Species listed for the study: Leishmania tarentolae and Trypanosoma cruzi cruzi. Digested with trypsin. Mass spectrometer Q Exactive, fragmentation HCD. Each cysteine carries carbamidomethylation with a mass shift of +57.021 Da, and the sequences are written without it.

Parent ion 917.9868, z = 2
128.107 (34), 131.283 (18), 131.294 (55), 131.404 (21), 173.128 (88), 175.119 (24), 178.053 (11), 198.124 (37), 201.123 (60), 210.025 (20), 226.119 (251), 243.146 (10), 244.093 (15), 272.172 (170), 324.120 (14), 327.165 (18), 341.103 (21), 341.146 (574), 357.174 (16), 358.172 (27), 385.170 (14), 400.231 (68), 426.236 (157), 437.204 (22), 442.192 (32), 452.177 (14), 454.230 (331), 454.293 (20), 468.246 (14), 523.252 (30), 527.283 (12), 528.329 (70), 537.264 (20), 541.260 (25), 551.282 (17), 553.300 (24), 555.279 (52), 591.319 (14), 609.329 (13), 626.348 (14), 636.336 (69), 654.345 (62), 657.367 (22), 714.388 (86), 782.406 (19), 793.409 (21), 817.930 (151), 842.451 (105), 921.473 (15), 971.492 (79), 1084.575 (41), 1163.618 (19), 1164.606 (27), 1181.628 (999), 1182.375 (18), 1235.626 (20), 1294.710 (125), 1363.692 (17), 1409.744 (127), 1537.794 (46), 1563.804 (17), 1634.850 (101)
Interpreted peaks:
| m/z | ion |
|---|---|
| 173.13 | a2 |
| 175.12 | y1 |
| 198.12 | internal PQ-CO |
| 201.12 | b2 |
| 226.12 | internal PQ |
| 244.09 | internal QD |
| 272.17 | y2 |
| 327.17 | internal TPQ |
| 341.15 | internal PQD |
| 400.23 | y3 |
| 426.24 | b4 |
| 442.19 | internal TPQD |
| 454.23 | internal PQDL |
| 468.25 | internal PLEQ |
| 523.25 | b5-H2O |
| 528.33 | y4 |
| 541.26 | b5 |
| 551.28 | internal PQDLP |
| 591.32 | y10++ |
| 626.35 | a6 |
| 636.34 | b6-H2O |
| 654.35 | b6 |
| 657.37 | y5 |
| 714.39 | y6 |
| 782.41 | b14++ |
| 817.93 | y14++ |
| 842.45 | y7 |
| 971.49 | y8 |
| 1084.58 | y9 |
| 1163.62 | y10-H2O |
| 1164.61 | y10-NH3 |
| 1181.63 | y10 |
| 1294.71 | y11 |
| 1409.74 | y12 |
| 1537.79 | y13 |
| 1563.80 | b14 |
| 1634.85 | y14 |
Ranking: {"VTPQDLPLEQGEKQPR": "99%"}
PTMs: none
Chemical formula: C79H131N23O27
Matched intensity: 89%
Bonds covered: 14 of 15
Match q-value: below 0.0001
Order not fixed by the main ion series: V1-T2